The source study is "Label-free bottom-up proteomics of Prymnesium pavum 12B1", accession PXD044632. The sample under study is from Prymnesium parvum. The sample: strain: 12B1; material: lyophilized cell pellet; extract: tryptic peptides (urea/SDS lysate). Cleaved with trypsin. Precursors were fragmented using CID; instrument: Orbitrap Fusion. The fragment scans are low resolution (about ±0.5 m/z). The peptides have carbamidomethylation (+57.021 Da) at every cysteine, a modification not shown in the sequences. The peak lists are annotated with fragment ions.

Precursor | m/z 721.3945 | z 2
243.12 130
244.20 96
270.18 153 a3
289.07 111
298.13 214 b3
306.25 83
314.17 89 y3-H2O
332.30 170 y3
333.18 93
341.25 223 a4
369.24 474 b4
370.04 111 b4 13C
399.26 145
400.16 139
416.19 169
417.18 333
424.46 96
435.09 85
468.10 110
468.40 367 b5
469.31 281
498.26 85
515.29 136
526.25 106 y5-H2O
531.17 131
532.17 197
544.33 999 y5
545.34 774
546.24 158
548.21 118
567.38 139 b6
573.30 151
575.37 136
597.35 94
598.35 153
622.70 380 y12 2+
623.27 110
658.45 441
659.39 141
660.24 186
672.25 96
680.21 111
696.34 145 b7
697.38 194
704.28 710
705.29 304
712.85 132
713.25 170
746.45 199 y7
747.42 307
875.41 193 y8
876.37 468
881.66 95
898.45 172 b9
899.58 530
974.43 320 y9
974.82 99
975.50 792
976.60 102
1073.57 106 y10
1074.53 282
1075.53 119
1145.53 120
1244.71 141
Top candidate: VVVAVVESDPDKGK
Estimated probability: 99%
Modifications: none
Intensity explained: 32%
Cleavages seen: 8 of 13
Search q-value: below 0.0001
Species: Prymnesium parvum
Order not fixed by the main ion series: S8-D9, P10-D11, K12-K14